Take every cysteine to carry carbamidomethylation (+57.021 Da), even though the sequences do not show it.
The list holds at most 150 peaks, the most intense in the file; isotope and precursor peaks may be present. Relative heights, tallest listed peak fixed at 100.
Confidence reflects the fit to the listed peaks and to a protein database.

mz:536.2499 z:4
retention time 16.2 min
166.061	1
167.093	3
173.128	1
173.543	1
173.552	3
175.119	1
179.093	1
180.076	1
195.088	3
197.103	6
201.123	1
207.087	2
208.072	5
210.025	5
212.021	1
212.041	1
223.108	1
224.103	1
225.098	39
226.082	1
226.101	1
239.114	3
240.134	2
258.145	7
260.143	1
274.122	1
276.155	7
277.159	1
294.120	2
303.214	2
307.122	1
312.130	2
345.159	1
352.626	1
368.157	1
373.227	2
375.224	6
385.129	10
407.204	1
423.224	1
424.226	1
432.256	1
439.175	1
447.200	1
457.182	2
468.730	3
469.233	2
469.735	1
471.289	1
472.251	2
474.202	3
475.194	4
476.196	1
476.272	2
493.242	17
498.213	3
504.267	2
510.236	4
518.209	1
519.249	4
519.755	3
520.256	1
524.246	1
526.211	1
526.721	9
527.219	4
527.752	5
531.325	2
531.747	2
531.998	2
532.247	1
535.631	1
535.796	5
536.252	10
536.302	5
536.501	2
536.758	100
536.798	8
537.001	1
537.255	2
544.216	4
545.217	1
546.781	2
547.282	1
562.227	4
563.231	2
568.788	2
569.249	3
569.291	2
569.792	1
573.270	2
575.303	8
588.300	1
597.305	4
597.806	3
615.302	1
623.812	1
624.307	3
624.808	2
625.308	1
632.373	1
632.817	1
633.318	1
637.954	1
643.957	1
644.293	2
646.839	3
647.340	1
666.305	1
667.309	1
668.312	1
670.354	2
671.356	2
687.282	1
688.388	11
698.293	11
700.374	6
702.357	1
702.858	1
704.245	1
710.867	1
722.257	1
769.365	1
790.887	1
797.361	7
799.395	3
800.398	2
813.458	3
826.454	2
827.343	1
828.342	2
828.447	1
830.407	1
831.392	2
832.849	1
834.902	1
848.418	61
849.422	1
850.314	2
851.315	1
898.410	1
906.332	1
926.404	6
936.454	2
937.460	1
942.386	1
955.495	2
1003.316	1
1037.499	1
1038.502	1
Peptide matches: no reliable match

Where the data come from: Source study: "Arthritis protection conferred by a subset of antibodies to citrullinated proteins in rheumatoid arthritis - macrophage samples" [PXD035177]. Sampled organism(s): Mus musculus. Sample details: material: macrophage protein extract; treatment: LPS stimulation overnight; dose: 500 ng/ml LPS; extract: immunoprecipitation with biotinylated monoclonal antibody. The digesting enzyme was trypsin. MS instrument: Orbitrap Fusion Lumos | fragmentation: HCD.